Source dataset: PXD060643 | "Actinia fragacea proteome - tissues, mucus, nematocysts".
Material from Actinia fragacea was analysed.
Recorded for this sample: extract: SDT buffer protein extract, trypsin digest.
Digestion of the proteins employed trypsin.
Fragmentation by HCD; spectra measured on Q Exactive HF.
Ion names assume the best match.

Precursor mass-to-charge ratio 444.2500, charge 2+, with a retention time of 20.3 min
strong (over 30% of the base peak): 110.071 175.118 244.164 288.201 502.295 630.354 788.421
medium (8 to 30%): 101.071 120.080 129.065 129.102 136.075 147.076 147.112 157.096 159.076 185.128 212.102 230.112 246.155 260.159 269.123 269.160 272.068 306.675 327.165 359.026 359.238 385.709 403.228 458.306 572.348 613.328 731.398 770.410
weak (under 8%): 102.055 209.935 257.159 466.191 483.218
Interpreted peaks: 101.071 imm. Q; 129.102 a2; 157.096 b2; 159.076 int. GT; 175.118 y1; 212.102 int. TQ-18; 230.112 int. TQ; 288.201 y2; 306.675 y5-18(2+); 385.709 y7-18(2+); 403.228 y3; 502.295 y4; 613.328 y5-17; 630.354 y5; 731.398 y6; 770.410 y7-18; 788.421 y7
What it could be:
- VGTQVDLR	firm, 99%
Mods: none
Elemental formula: C37H66N12O13
Intensity explained: 58%
Order taken from the database: none